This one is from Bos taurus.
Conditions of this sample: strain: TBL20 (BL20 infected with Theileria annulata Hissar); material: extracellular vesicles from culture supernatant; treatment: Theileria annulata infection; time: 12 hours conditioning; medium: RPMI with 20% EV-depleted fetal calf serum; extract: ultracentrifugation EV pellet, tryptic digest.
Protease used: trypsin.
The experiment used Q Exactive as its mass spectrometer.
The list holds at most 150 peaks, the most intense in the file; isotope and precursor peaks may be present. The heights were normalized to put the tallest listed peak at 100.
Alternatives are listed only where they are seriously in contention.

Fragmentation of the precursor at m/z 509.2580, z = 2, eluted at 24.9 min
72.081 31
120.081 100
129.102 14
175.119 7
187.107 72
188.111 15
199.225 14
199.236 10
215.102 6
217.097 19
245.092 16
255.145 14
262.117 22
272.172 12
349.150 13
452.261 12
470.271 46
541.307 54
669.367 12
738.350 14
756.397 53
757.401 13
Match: FNSQAPTPR (confidence 0.99)
PTMs: none
Molecular formula: C44H68N14O14
Calculated monoisotopic mass: 1016.5039 Da
Taxon: Bos taurus
Observed mass: 1016.501 Da
Cleavage: one end was not made by the enzyme
Assigned peaks: immonium F (120.081) | y5 (541.307) | y7 (756.397) | y4 (470.271) | b2 (262.117) | b2-NH3 (245.092) | y2-NH3 (255.145) | b3 (349.150) | y7 M+1 (757.401) | y2 (272.172) | y6 (669.367) | y4-H2O (452.261) | y1 (175.119)